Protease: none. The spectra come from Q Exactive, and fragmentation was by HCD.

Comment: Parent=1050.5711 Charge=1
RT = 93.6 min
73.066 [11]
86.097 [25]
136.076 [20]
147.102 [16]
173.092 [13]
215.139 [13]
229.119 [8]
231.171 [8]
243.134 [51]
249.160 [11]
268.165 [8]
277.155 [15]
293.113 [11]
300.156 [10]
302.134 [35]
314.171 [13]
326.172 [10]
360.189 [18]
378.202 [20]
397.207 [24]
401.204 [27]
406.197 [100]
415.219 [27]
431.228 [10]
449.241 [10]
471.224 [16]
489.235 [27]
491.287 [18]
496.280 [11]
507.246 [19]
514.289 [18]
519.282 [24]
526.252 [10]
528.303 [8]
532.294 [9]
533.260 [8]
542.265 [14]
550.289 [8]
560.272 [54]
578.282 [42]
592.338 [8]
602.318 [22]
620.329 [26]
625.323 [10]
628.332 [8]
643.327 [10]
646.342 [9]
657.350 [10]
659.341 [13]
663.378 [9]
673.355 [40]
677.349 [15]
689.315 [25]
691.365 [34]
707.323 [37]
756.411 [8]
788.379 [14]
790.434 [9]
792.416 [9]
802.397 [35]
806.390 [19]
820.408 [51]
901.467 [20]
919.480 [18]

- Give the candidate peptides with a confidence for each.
  LEYLTAEVL - near certain, 98%

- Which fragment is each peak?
  86.097 (imm(L/I)), 136.076 (imm(Y)), 173.092 (internal-TA), 215.139 (a_2), 229.119 (internal-EV), 231.171 (y_2), 243.134 (b_2), 249.160 (internal-YL-CO), 277.155 (internal-YL), 293.113 (internal-EY), 300.156 (internal-AEV), 302.134 (internal-TAE), 378.202 (a_3), 401.204 (internal-TAEV), 406.197 (b_3), 415.219 (internal-LTAE), 449.241 (internal-YLTA), 491.287 (a_4), 507.246 (internal-EYLT), 514.289 (y_5-H2O), 519.282 (b_4), 532.294 (y_5), 592.338 (a_5), 602.318 (b_5-H2O), 620.329 (b_5), 673.355 (b_6-H2O), 691.365 (b_6), 790.434 (y_7-H2O), 792.416 (a_7), 802.397 (b_7-H2O), 820.408 (b_7), 901.467 (b_8-H2O), 919.480 (b_8)

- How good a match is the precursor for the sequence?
  theoretical_mz=1050.5718; error=-0.6 ppm.